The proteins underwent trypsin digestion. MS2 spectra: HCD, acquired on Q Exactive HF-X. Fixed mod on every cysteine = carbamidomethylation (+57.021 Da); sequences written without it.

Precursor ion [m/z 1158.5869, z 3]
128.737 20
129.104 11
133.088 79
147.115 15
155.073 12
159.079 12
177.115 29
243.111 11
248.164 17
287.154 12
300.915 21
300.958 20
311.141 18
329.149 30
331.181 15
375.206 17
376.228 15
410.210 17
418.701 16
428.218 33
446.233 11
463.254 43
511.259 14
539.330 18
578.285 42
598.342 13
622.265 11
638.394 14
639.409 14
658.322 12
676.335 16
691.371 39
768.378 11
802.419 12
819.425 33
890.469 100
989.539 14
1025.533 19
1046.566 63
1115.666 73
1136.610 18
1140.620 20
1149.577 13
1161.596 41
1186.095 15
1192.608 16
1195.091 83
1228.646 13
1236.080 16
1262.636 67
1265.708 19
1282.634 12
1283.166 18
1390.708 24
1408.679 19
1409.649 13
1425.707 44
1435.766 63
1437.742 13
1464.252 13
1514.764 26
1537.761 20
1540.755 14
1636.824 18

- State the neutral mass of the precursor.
  Neutral mass: 3472.739 Da; formula: (m/z − 1.00728) × 3.

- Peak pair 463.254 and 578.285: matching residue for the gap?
  Measured gap 115.031 versus residue mass 115.027: a match to aspartate (D).

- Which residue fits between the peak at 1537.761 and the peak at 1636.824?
  The peaks are 99.063 apart, matching valine (V) with residue mass 99.068.

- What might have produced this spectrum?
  {"ASSTVTFSEGAEKLEVGLNQYTDGVAQLDSGATK": "99%"}

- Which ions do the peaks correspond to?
  129.104 y1-H2O | 147.115 y1 | 159.079 b2 | 243.111 NQ internal | 248.164 y2 | 329.149 b4-H2O | 376.228 y4 | 428.218 b5-H2O | 446.233 b5 | 463.254 y5 | 578.285 y6 | 676.335 b7-H2O | 691.371 y7 | 768.378 y15-H2O²⁺ | 802.419 y8-NH3 | 819.425 y8 | 890.469 y9 | 989.539 y10 | 1046.566 y11 | 1161.596 y12 | 1262.636 y13 | 1390.708 y27²⁺ | 1408.679 y14-NH3 | 1425.707 y14 | 1464.252 y28²⁺ | 1514.764 y29²⁺ | 1537.761 b15 | 1540.755 b30-H2O²⁺ | 1636.824 b16

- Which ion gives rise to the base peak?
  The peak at m/z 890.469 belongs to y9, i.e. the last 9 residues (AQLDSGATK), charge 1+.

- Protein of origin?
  YhgE/Pip domain-containing protein (MX635_09980, A0AAW8RAD5, Carnobacterium divergens), residues 211 to 244.

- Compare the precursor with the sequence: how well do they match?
  The calculated m/z comes out at 1158.5688, for an error of +15.6 ppm.